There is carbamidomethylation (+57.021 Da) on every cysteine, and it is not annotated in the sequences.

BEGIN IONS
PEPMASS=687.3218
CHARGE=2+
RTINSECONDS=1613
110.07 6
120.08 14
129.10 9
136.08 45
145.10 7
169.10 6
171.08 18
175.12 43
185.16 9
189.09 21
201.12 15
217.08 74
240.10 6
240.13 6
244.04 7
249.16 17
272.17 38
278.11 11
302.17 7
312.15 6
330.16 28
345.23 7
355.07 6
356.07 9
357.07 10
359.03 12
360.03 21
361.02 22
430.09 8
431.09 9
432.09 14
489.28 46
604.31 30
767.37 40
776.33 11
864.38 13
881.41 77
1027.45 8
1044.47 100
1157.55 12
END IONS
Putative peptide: TDIYNYDNTVR [very high]
Modifications: none | Mass error: +2.3 ppm | Explained intensity: 68%
Identified fragments: imm(Y) = 136.08, y1 = 175.12, a2 = 189.09, TV internal = 201.12, b2 = 217.08, YN internal = 278.11, a3 = 302.17, b3-H2O = 312.15, b3 = 330.16, y4 = 489.28, y5 = 604.31, y6 = 767.37, y7-NH3 = 864.38, y7 = 881.41, y8-NH3 = 1027.45, y8 = 1044.47, y9 = 1157.55

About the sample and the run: Protein digestion was performed with trypsin. Instrument: Q Exactive; fragmentation: HCD.